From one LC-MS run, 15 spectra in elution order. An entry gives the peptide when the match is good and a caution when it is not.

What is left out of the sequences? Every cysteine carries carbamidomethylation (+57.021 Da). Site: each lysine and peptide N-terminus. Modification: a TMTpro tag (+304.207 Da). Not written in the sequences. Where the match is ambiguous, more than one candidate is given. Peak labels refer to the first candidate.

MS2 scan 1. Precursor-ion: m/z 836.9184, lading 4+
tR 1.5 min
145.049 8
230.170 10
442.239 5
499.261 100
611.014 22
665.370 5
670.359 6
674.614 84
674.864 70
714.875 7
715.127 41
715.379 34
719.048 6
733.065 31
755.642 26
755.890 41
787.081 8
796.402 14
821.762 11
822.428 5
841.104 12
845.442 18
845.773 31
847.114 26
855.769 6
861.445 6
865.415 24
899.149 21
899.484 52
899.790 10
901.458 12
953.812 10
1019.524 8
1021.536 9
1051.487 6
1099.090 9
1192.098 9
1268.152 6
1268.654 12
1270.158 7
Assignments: none
Putative IDs: unassigned

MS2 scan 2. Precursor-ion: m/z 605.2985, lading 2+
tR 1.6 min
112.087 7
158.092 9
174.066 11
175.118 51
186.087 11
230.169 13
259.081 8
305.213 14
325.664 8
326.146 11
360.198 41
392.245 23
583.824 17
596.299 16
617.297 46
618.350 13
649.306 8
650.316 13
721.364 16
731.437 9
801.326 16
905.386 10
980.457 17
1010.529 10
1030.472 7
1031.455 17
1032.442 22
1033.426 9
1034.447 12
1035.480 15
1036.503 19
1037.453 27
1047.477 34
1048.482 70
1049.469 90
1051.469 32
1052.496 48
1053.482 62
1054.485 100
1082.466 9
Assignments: none
Putative IDs: no peptide assigned

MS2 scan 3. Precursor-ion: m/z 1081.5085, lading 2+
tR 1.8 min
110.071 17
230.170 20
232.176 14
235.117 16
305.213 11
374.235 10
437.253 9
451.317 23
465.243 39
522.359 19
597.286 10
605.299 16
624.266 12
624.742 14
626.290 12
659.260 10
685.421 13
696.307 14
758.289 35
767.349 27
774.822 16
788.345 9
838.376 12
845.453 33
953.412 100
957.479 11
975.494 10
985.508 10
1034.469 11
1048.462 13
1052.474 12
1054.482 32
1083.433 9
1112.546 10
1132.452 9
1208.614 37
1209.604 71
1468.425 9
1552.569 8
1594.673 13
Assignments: none
Putative IDs: no reliable match

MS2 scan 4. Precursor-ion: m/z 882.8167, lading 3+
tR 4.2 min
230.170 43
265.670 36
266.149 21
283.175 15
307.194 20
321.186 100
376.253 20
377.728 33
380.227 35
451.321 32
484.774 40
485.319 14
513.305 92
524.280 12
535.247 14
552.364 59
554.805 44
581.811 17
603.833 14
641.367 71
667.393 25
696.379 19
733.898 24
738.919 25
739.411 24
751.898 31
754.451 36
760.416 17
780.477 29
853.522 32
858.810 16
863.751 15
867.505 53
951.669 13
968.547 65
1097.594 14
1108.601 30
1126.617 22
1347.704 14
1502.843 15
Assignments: y1 = 451.321, y7++ = 554.805, b7 = 1108.601
Putative IDs:
* DLSNVFQGILFASPECLK - 0.35

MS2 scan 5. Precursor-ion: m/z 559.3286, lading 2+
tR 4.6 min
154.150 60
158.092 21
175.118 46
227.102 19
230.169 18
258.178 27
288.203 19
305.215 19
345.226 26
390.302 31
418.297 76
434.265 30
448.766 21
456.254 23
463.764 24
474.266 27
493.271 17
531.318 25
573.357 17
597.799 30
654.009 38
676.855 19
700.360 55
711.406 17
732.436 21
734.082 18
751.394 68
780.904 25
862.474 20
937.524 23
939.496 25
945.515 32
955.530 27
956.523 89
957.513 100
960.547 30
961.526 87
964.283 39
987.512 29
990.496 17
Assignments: y1 = 175.118, y3 = 345.226, y4 = 474.266, y6 = 700.360, b1 = 418.297, y1-NH3 = 158.092, y4-H2O = 456.254, a1 = 390.302, cleaved tag = 305.215
Putative IDs:
* LPEELGR - 0.50

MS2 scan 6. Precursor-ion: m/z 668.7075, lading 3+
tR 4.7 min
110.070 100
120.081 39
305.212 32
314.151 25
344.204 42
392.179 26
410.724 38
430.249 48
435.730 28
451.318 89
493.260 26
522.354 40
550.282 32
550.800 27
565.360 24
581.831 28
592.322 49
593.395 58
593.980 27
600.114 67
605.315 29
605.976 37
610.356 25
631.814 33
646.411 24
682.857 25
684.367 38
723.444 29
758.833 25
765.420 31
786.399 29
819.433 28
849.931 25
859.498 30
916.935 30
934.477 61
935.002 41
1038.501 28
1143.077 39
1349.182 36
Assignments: y1 = 451.318, y4 = 859.498, y4++ = 430.249, H immonium = 110.070, cleaved tag = 305.212
Putative IDs:
* GPNGESSVIHDRK - 0.25

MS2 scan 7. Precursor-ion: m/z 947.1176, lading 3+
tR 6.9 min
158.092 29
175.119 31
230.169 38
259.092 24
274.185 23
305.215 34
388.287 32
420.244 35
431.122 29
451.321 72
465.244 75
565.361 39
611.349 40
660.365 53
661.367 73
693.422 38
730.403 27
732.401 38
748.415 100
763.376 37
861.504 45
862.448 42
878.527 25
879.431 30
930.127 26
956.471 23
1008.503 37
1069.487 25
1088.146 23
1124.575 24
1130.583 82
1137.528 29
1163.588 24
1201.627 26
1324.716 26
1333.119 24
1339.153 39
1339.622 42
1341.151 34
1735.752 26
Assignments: y1 = 451.321, y2 = 611.349, y7 = 1130.583, y8 = 1201.627, b1 = 465.244, b3 = 661.367, b4 = 732.401, b5 = 879.431, b7 = 1137.528, cleaved tag = 305.215
Putative IDs:
* CPVAM[Oxidation]EEADDTVAPSSTFCK - 0.90
Modified residues: oxidation on M5 | Chemical formula: C107[13C]14H193N25[15N]4O42S3 | Cleavages seen: 9 of 19 | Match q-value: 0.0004 | Source protein: Beta-arrestin-1 (ARRB1, P49407) | Order taken from the database: P2-V3, A8-V12, P14-F18

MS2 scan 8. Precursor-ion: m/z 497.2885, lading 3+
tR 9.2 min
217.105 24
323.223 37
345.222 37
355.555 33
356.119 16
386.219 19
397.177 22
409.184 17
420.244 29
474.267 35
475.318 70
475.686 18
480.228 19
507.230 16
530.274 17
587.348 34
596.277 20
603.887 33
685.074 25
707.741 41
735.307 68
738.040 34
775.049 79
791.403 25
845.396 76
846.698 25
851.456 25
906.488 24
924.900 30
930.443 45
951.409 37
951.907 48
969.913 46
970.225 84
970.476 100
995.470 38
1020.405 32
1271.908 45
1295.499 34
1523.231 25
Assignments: y3 = 345.222, y4 = 474.267, y5 = 587.348, b2 = 475.318
Putative IDs:
* GILEGELEGIR - 0.90
Modified residues: only the fixed ones | Chemical formula: C59[13C]7H113N15[15N]2O21 | Cleavages seen: 4 of 10 | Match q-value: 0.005 | Source protein: 2-amino-3-ketobutyrate coenzyme A ligase, mitochondrial (GCAT, O75600) | Order taken from the database: G1-I2, L3-E6, G9-R11

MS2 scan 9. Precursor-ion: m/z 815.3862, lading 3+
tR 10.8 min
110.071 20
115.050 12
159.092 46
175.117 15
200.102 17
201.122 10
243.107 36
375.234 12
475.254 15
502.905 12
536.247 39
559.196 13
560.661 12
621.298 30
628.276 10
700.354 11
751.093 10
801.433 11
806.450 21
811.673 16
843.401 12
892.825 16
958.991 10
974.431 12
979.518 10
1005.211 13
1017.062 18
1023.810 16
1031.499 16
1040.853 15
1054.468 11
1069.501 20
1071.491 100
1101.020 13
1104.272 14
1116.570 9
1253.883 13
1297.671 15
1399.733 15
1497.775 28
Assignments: none
Putative IDs: no confident match

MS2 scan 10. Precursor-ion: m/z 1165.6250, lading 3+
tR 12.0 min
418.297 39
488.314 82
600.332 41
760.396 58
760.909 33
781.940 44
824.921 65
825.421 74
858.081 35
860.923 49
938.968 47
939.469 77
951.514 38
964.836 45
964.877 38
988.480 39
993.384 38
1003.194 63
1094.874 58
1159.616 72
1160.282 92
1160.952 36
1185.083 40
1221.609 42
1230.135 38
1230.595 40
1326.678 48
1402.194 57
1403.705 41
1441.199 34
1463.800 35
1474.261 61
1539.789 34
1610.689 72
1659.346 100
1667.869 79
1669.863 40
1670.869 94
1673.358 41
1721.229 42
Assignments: y4 = 488.314, y12++ = 760.396, y13++ = 824.921, y15++ = 938.968, b1 = 418.297, y5-NH3 = 600.332, y20-NH3++ = 1221.609, parent-H2O+++ = 1159.616, y13++ 13C = 825.421, y15++ 13C = 939.469
Putative IDs:
* LDAKPELQDLDEEFRENNIEIVTR - 0.60

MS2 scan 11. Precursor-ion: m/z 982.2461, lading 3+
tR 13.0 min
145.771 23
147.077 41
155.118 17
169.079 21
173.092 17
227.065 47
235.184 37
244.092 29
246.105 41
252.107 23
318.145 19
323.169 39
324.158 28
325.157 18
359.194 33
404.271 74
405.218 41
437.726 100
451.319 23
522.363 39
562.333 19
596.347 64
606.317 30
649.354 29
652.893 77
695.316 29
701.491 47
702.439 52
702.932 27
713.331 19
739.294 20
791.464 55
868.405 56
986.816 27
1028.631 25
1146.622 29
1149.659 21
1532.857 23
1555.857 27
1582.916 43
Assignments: y1 = 451.319, y2 = 522.363, b4 = 1028.631, b5++ = 596.347, b6++ = 652.893, b7++ = 702.439
Putative IDs:
* KGFSYLVTGVTTVGVAYAAK - 0.75

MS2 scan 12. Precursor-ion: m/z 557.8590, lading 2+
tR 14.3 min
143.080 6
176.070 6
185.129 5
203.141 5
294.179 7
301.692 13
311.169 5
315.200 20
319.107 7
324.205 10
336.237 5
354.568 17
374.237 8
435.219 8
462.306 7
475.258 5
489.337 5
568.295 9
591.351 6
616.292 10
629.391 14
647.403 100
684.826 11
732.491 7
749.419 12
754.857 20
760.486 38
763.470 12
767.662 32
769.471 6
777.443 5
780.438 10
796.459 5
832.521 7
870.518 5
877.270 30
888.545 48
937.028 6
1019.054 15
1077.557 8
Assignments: none
Putative IDs: unassigned

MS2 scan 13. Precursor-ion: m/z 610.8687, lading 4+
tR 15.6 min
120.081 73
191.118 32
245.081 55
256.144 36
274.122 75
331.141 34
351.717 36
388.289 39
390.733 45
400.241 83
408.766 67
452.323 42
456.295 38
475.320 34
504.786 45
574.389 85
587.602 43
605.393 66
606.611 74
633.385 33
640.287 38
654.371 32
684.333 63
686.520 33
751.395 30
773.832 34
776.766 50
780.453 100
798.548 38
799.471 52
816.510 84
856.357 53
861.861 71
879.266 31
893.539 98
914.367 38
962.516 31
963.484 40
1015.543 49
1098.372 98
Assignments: y4++ = 351.717, y5 = 799.471, y5++ = 400.241, b2 = 475.320, b3 = 574.389, b5 = 816.510, parent-NH3++++ = 606.611, AVC internal = 331.141
Putative IDs:
* VAVLEILGAVCLVPGGHK - 0.90
Modified residues: only the fixed ones | Chemical formula: C99[13C]14H192N24[15N]4O28S | Cleavages seen: 5 of 17 | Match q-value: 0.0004 | Order taken from the database: V1-A2, L4-E5, I6-V13, G15-K18

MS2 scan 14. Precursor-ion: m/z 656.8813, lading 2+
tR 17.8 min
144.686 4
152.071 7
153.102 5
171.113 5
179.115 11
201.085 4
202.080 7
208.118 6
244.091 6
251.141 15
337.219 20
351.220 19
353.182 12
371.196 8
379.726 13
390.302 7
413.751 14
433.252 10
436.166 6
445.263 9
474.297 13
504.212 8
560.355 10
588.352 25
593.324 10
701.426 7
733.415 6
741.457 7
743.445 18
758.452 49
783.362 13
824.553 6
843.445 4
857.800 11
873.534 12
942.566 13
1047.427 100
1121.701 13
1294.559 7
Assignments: none
Putative IDs: not identified

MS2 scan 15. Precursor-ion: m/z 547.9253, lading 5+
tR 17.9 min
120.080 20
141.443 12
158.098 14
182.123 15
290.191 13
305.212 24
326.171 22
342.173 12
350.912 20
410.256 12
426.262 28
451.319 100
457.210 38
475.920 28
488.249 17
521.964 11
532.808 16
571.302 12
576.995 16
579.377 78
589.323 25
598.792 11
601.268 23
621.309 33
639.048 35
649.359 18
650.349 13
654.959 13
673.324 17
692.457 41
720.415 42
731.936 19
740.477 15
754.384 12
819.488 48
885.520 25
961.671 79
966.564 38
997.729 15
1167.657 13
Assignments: y1 = 451.319, y3 = 579.377, y3++ = 290.191, y4 = 692.457, y11++ = 731.936, y14++ = 885.520, b4 = 720.415, b5 = 819.488, b6 = 966.564, b3-H2O = 589.323, PID internal = 326.171, PIDM internal = 457.210, F immonium = 120.080, cleaved tag = 305.212
Putative IDs:
* NSTIVFPLPIDMLQGIIGAK - 0.90
Modified residues: only the fixed ones | Chemical formula: C114[13C]14H213N25[15N]4O33S | Cleavages seen: 7 of 19 | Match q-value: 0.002 | Source protein: Stomatin (STOM, P27105) | Order taken from the database: N1-I4, P7-P9, I10-I16, G18-A19

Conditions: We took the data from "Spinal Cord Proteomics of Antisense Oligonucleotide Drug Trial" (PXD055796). The specimen is from Homo sapiens. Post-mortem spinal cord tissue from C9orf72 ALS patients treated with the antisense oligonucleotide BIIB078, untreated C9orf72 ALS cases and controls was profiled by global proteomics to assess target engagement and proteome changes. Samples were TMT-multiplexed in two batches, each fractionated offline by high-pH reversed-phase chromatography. Recorded for this sample: run type: fraction series; material: spinal cord tissue; extract: high-pH reversed-phase peptide fraction; fraction: 62. Proteolysis was carried out with trypsin. Tandem mass spectra were obtained on Orbitrap Astral by means of HCD fragmentation.